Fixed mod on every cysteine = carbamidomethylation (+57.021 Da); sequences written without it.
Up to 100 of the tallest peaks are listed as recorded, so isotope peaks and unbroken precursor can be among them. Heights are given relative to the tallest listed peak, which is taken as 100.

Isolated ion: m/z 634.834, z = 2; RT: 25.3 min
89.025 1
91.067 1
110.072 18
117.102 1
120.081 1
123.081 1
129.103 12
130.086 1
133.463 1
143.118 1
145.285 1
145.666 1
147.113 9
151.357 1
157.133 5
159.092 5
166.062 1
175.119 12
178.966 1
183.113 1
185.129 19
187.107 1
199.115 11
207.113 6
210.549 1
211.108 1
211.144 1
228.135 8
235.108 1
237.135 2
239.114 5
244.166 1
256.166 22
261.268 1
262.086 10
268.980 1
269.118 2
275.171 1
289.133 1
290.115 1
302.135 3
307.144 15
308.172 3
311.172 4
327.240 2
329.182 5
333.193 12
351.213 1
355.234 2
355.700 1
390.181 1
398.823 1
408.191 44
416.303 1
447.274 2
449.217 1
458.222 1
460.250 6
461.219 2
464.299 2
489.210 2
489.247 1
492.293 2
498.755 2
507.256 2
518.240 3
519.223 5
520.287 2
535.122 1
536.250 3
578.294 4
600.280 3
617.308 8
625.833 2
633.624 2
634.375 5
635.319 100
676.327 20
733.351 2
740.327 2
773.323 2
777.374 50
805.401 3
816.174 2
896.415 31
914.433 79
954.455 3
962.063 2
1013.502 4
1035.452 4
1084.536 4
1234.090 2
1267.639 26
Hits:
  IAAVHTSEGLDR (99%)
Monoisotopic mass: 1267.6521 Da
Intensity explained: 44%
Protein: Transcription-repair-coupling factor (mfd, A0A0B7H1N6)
Protein positions: 1043-1054
Neutral mass: 1267.653 Da
Fragment annotation: [(175.12, "y1+ +R"), (460.25, "y4+ +GLD"), (676.33, "y6+ +SE"), (777.37, "y7+ +T"), (914.43, "y8+ +H"), (1013.50, "y9+ +V"), (507.26, "y9++"), (1084.54, "y10+ +A"), (578.29, "y11++ +A"), (185.13, "b2+ +IA"), (256.17, "b3+ +A"), (355.23, "b4+ +V"), (492.29, "b5+ +H"), (896.42, "y8-H2O+"), (157.13, "a2+"), (327.24, "a4+"), (464.30, "a5+"), (625.83, "prec-H2O++"), (237.14, "int. VH"), (239.11, "int. HT"), (308.17, "int. AVH"), (110.07, "immonium H")]

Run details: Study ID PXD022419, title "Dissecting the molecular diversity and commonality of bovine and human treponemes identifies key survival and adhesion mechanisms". Sample conditions: organism: Treponema phagedenis; material: cell pellet. The protease here was trypsin. Which instrument? Q Exactive.